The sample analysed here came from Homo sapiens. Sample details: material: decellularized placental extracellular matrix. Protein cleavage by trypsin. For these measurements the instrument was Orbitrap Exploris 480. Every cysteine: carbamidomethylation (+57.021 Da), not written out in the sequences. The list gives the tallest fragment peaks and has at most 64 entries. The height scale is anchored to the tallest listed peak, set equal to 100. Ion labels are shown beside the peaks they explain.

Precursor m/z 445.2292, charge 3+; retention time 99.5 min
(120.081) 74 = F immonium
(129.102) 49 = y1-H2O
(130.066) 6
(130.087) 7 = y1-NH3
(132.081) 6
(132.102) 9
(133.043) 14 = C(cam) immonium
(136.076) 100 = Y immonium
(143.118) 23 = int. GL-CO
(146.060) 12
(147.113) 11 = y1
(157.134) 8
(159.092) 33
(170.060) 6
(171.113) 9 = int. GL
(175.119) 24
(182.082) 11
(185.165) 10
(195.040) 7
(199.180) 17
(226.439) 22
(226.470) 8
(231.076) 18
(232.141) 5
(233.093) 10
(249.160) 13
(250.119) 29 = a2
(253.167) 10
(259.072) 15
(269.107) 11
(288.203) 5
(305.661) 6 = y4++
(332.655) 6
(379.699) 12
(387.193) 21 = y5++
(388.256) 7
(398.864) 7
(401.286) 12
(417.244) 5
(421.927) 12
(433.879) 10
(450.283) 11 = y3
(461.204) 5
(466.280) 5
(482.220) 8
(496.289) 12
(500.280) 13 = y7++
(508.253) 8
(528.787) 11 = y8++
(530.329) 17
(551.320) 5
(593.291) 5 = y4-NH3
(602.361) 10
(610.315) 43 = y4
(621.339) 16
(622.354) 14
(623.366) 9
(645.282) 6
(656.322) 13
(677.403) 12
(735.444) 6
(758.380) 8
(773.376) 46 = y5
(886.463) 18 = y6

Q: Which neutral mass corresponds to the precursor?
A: 1332.666 Da; that is (m/z − 1.00728) times 3.

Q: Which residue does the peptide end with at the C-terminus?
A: Residue: lysine (K).

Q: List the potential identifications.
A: NYGLLYCFRK
How sure: 99%

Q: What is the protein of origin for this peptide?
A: Somatotropin (GH1, P01241), residues 185 to 194 (other genes whose proteins hold it: 3).